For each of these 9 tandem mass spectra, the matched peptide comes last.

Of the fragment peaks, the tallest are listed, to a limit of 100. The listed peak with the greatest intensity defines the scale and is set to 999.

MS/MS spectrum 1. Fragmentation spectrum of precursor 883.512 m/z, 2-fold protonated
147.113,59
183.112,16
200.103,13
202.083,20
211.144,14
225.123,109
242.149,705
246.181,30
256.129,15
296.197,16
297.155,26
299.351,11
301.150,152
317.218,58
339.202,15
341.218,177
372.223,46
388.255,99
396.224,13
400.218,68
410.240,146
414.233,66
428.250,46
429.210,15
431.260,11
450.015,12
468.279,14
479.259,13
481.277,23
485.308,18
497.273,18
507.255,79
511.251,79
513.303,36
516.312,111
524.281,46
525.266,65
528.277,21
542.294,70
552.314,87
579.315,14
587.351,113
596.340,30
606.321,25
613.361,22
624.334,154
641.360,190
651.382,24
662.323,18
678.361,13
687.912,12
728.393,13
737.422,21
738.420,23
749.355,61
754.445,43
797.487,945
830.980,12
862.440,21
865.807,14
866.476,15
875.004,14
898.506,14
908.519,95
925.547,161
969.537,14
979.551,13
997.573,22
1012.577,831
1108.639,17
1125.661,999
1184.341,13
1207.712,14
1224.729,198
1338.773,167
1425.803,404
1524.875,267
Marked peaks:
mz,ion
147.11,y1+ +K
246.18,y2+ +V
317.22,y3+ +A
388.26,y4+ +A
516.31,y5+ +Q
587.35,y6+ +A
797.49,y8+ +PL
925.55,y9+ +Q
1012.58,y10+ +S
1125.66,y11+ +L
1224.73,y12+ +V
1338.77,y13+ +N
1425.80,y14+ +S
1524.88,y15+ +V
242.15,b2+ +LQ
341.22,b3+ +V
428.25,b4+ +S
542.29,b5+ +N
641.36,b6+ +V
754.45,b7+ +L
969.54,b9+ +SQ
908.52,y9-NH3+
1108.64,y11-NH3+
1207.71,y12-NH3+
225.12,b2-NH3+
410.24,b4-H2O+
524.28,b5-H2O+
525.27,b5-NH3+
624.33,b6-NH3+
737.42,b7-NH3+
875.00,prec-NH3++
200.10,int AQ
202.08,int SN
211.14,int PL
301.15,int VSN
339.20,int QPL
400.22,int VSNV
414.23,int SNVL
429.21,int QVSN
481.28,int PLAQA
552.31,int PLAQAA
Rank 1: LQVSNVLSQPLAQAAVK
Conf.: 0.99
PTMs: none
Molecular formula: C78H136N22O24
Calculated mass: 1765.0098 Da
Bond coverage: 14 of 16
Order not fixed by the main ion series: L1-Q2, P10-L11

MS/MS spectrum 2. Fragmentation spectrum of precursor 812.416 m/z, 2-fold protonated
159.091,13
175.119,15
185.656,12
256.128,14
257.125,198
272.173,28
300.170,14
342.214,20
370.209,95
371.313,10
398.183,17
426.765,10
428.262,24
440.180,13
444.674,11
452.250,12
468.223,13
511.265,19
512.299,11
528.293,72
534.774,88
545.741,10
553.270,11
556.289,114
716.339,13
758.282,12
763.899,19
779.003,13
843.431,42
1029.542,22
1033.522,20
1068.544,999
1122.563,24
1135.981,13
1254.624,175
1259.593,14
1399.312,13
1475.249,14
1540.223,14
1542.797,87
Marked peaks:
mz,ion
175.12,y1+ +R
272.17,y2+ +P
428.26,y4+ +GV
843.43,y9+
1068.54,y11+ +PQ
534.77,y11++
1254.62,y12+ +W
257.13,b3+ +GAQ
370.21,b4+ +L
556.29,b5+ +W
342.21,a4+
528.29,a5+
300.17,int LW
159.09,immonium W
Rank 1: GAQLWPQGSAAEGVPR
Conf.: 0.90
PTMs: none
Molecular formula: C71H110N22O22
Calculated mass: 1622.8165 Da
Bond coverage: 7 of 15
Order not fixed by the main ion series: G1-Q3, P6-Q7, G8-E12, G13-V14

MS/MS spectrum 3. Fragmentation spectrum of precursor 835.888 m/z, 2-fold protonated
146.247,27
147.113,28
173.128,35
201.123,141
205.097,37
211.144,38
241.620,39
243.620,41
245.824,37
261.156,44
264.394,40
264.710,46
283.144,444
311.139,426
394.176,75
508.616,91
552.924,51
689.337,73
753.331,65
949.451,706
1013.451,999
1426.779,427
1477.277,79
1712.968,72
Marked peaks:
mz,ion
753.33,y6+
1013.45,y8+ +PY
311.14,b2+ +YF
689.34,y6-CH4SO+
949.45,y8-CH4SO+
283.14,a2+
173.13,int VT-CO
201.12,int VT
Rank 1: YFVTFPYPYM[Oxidation]NGR
Conf.: 0.90
PTMs: oxidation on M10
Molecular formula: C81H107N17O20S
Calculated mass: 1669.7599 Da
Bond coverage: 3 of 12
Order not fixed by the main ion series: Y1-F2, V3-F5, P6-Y7, P8-R13

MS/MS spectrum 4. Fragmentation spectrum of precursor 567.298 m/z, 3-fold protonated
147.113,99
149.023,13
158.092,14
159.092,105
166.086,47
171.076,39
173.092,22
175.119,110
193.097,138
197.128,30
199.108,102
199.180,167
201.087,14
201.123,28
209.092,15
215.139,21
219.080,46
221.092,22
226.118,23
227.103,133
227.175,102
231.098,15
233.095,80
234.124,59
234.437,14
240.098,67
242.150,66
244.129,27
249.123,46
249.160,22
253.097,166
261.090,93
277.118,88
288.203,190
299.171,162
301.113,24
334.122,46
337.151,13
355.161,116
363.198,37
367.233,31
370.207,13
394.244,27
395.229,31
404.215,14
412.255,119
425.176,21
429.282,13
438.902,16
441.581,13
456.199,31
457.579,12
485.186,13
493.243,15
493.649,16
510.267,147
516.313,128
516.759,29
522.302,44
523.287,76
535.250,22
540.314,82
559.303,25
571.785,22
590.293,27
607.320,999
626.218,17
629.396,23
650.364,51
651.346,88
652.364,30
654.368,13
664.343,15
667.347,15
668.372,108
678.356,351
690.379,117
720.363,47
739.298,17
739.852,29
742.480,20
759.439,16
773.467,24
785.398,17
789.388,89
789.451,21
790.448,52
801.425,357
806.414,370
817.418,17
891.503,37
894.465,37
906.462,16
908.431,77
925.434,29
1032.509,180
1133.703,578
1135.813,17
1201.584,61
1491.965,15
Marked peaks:
mz,ion
175.12,y1+ +R
363.20,y3+ +TS
510.27,y4+ +F
607.32,y5+ +P
678.36,y6+ +A
806.41,y7+ +Q
1032.51,y9+ +PE
516.76,y9++
299.17,b3+ +QGL
412.26,b4+ +L
540.31,b5+ +Q
668.37,b6+ +Q
894.47,b8+ +PE
493.24,y4-NH3+
590.29,y5-NH3+
789.39,y7-NH3+
571.79,y10-H2O++
394.24,b4-H2O+
395.23,b4-NH3+
522.30,b5-H2O+
523.29,b5-NH3+
650.36,b6-H2O+
651.35,b6-NH3+
158.09,a2+
199.11,int PE-CO
199.18,int LL-CO
209.09,int PE-H2O
226.12,int QP
227.10,int PE
227.18,int LL
242.15,int LQ
249.12,int FT
337.15,int QPE-H2O
355.16,int QPE
370.21,int LQQ
Rank 1: QGLLQQPEQAPFTSR
Conf.: 0.98
PTMs: none
Molecular formula: C74H118N22O24
Calculated mass: 1698.8689 Da
Bond coverage: 10 of 14
Order not fixed by the main ion series: Q1-L3, P7-E8, T13-S14

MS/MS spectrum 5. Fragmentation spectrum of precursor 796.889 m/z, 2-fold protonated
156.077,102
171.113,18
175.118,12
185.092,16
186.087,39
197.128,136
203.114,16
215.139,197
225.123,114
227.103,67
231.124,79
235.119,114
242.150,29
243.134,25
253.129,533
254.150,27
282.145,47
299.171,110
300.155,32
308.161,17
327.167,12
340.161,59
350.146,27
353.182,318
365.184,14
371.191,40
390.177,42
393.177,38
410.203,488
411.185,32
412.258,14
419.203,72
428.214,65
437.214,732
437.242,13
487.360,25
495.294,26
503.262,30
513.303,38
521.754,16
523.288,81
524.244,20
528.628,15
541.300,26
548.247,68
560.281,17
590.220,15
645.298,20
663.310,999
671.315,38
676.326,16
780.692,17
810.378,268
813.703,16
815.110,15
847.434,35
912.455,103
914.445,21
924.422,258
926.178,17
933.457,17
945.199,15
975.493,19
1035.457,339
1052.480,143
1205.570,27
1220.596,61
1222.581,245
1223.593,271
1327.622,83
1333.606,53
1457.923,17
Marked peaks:
mz,ion
156.08,y1+ +H
253.13,y2+ +P
340.16,y3+ +S
437.21,y4+ +P
663.31,y6+ +PE
810.38,y7+ +F
924.42,y8+ +N
1052.48,y9+ +Q
1222.58,y11+ +GL
243.13,b2+ +EL
371.19,b3+ +Q
428.21,b4+ +G
541.30,b5+ +L
235.12,y2-H2O+
419.20,y4-H2O+
548.25,y5-H2O+
645.30,y6-H2O+
1035.46,y9-NH3+
1333.61,y12-NH3+
225.12,b2-H2O+
353.18,b3-H2O+
410.20,b4-H2O+
411.19,b4-NH3+
523.29,b5-H2O+
912.46,b8-H2O+
215.14,a2+
513.30,a5+
171.11,int GL
185.09,int PS
186.09,int QG
227.10,int PE
242.15,int LQ
282.15,int PSP
299.17,int LQG
390.18,int QNF
412.26,int LQGL
503.26,int LQNF
1223.59,y11+ isotope
Rank 1: ELQGLQNFPEPSPH
Conf.: 0.99
PTMs: none
Molecular formula: C71H105N19O23
Calculated mass: 1591.7631 Da
Bond coverage: 11 of 13
Order not fixed by the main ion series: E1-L2, P9-E10

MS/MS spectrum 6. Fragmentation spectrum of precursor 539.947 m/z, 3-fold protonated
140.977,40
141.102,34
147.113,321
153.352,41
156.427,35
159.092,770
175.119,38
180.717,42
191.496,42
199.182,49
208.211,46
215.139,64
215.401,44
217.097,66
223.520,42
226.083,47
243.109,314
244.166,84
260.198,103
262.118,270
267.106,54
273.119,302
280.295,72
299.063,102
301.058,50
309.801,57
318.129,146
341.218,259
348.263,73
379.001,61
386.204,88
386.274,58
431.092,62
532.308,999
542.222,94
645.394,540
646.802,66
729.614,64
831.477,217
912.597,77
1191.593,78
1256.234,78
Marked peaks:
mz,ion
147.11,y1+ +K
260.20,y2+ +I
532.31,y5+ +SNA
645.39,y6+ +L
831.48,y7+ +W
243.11,b2+ +NQ
226.08,b2-NH3+
542.22,b5-H2O+
215.14,int TL
273.12,int SNA
318.13,int SET
386.20,int LSNA
159.09,immonium W
Rank 1: NQSETLNWLSNAIK
Conf.: 0.90
PTMs: none
Molecular formula: C70H112N20O24
Calculated mass: 1616.8158 Da
Bond coverage: 6 of 13
Order not fixed by the main ion series: N1-Q2, S3-N7, S10-A12

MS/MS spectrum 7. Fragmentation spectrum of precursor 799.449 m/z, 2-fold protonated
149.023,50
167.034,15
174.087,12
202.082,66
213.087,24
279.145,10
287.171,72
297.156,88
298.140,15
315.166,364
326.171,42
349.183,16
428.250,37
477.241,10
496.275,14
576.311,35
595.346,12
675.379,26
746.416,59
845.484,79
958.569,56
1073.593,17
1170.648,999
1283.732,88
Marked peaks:
mz,ion
349.18,y3+ +SSR
477.24,y4+ +Q
576.31,y5+ +V
675.38,y6+ +V
746.42,y7+ +A
845.48,y8+ +V
958.57,y9+ +I
1073.59,y10+ +D
1170.65,y11+ +P
1283.73,y12+ +L
202.08,b2+ +NS
315.17,b3+ +L
428.25,b4+ +L
297.16,b3-H2O+
298.14,b3-NH3+
174.09,a2+
287.17,a3+
213.09,int PD
326.17,int LPD
496.28,int PDIVA
595.35,int PDIVAV
Rank 1: NSLLPDIVAVVQSSR
Conf.: 0.99
PTMs: none
Molecular formula: C69H120N20O23
Calculated mass: 1596.8835 Da
Bond coverage: 11 of 14
Order not fixed by the main ion series: N1-S2, S13-R15

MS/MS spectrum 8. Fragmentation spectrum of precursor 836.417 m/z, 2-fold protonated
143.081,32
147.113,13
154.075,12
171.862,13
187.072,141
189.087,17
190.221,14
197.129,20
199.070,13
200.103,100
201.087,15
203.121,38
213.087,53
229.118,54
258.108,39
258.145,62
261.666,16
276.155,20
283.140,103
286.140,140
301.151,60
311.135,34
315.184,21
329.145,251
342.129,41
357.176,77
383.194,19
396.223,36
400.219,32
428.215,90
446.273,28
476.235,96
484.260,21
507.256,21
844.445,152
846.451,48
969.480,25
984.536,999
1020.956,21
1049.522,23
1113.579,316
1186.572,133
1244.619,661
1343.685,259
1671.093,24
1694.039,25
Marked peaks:
mz,ion
147.11,y1+ +K
276.16,y2+ +E
476.24,y4+ +AE
984.54,y9+
1113.58,y10+ +E
1244.62,y11+ +M
1343.69,y12+ +V
143.08,b2+ +AA
200.10,b3+ +G
329.15,b4+ +E
428.22,b5+ +V
258.15,y2-H2O+
484.26,y9-NH3++
311.14,b4-H2O+
301.15,a4+
400.22,a5+
187.07,int GE
201.09,int AE
229.12,int EV
258.11,int AGE
283.14,int PAN
286.14,int GEV
357.18,int AGEV
396.22,int PANL
Rank 1: AAGEVMEPANLLAEEK
Conf.: 0.99
PTMs: none
Molecular formula: C71H118N18O26S
Calculated mass: 1670.8185 Da
Bond coverage: 9 of 15
Order not fixed by the main ion series: P8-L12, A13-E14

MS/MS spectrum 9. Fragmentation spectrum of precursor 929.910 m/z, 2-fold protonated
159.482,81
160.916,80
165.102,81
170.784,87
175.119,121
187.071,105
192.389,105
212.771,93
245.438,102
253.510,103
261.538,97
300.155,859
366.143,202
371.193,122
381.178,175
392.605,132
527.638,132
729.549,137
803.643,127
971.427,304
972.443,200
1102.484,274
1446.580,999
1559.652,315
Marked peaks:
mz,ion
175.12,y1+ +R
1102.48,y8+
1446.58,y11+ +DND
1559.65,y12+ +I
187.07,b2+ +GE
300.16,b3+ +I
Rank 1: GEIIDNDMEDEFYLR
Conf.: 0.90
PTMs: none
Molecular formula: C80H119N19O30S
Calculated mass: 1857.8091 Da
Bond coverage: 5 of 14
Order not fixed by the main ion series: G1-E2, D5-D7, M8-L14

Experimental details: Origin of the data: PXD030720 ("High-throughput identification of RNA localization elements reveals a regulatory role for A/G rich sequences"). Species of origin: Mus musculus. Proteins were proteolysed with trypsin. Instrument for these spectra: Q Exactive HF. Where isotope peaks gave a fragment's charge, it was converted to its singly charged m/z.